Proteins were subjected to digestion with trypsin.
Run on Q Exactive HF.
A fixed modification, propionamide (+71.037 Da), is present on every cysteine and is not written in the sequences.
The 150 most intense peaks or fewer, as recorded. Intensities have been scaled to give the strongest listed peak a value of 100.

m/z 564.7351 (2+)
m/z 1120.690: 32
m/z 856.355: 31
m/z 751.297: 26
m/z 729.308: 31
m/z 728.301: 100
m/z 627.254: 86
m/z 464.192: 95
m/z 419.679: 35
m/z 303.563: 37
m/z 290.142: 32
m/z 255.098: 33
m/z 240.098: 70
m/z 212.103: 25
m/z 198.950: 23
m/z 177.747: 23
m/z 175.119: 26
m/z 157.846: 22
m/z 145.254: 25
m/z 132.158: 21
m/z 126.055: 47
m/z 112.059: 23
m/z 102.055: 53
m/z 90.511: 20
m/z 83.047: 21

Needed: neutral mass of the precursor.
With 1.00728 as the proton mass, (m/z − 1.00728) × 2 = 1127.456 Da.

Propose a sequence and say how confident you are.
[Acetyl]-TEQTYCDR (0.99)

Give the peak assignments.
y1 = 175.119, y2 = 290.142, y3 = 464.192, y4 = 627.254, y5 = 728.301, y6 = 856.355, y6-H2O^2+ = 419.679, b2-H2O = 255.098, imm E = 102.055, y5 isotope = 729.308

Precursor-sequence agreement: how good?
A theoretical m/z of 564.7349 puts the error at +0.3 ppm.